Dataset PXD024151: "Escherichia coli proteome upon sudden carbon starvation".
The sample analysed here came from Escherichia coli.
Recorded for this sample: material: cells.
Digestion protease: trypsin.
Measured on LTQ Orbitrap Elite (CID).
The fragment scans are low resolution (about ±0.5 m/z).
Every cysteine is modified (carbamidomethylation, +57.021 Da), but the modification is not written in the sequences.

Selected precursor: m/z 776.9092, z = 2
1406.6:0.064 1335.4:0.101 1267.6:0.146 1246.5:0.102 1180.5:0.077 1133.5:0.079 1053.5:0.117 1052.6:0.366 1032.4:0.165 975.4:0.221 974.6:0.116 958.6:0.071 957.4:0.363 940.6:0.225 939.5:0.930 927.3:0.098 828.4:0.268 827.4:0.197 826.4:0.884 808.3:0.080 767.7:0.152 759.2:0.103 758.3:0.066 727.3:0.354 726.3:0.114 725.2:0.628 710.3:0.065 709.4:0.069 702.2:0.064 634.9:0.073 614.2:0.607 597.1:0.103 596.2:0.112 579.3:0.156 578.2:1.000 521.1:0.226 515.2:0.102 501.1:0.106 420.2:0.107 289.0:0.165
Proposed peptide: DAVSQIITFGTMAAK
Match probability: 0.99
Other candidates: -
Formula: C68H113N17O22S
Precursor mass error: +4.6 ppm
Intensity explained: 89%
Bond coverage: 11 of 14
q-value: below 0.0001
Taxon: Escherichia coli
Precursor neutral mass: 1551.804 Da
Residues the ladder does not order: D1-V3
Identified fragments: 289.0 (y3) | 420.2 (y4) | 501.1 (b5) | 521.1 (y5) | 578.2 (y6) | 579.3 (y6 M+1) | 596.2 (b6-H2O) | 614.2 (b6) | 709.4 (b7-H2O) | 725.2 (y7) | 726.3 (y7 M+1) | 727.3 (b7) | 767.7 (precursor-H2O++) | 808.3 (y8-H2O) | 826.4 (y8) | 827.4 (y8 M+1) | 828.4 (b8) | 939.5 (y9) | 940.6 (y9 M+1) | 957.4 (b9-H2O) | 975.4 (b9) | 1032.4 (b10) | 1052.6 (y10) | 1053.5 (y10 M+1) | 1133.5 (b11) | 1180.5 (y11) | 1246.5 (b12-H2O) | 1267.6 (y12) | 1406.6 (b14)